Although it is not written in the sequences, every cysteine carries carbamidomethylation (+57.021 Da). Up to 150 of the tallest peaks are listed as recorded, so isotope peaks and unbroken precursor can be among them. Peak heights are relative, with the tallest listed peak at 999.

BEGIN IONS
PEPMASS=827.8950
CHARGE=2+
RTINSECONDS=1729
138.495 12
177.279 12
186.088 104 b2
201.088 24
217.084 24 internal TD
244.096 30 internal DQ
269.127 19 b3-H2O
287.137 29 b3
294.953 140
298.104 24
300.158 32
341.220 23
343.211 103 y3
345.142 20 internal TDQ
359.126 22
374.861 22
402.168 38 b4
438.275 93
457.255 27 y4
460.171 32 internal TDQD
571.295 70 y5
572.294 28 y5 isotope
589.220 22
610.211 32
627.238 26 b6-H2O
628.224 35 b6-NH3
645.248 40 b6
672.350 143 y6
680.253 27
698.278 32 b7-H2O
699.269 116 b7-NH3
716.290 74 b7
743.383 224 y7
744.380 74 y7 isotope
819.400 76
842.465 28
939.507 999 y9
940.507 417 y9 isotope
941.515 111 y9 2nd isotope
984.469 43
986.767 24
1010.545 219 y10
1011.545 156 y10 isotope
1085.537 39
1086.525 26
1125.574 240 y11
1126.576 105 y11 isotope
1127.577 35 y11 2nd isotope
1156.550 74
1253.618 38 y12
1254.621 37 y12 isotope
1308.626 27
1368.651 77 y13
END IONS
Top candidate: ANTDQDAPVATNNPAR
Assignment confidence: 99%
Mods: none
Chemical formula: C66H107N23O27
Error: +2.9 ppm
Explained intensity: 82%
From protein: Sialic acid-binding Ig-like lectin 9 (SIGLEC9, Q9Y336)
Location: 66-81
Organism: Homo sapiens
Measured neutral mass: 1653.775 Da
Stretches of unproven order: A1-N2, P8-V9, P14-R16

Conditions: Species of origin: Homo sapiens. Spectra were acquired by HCD fragmentation.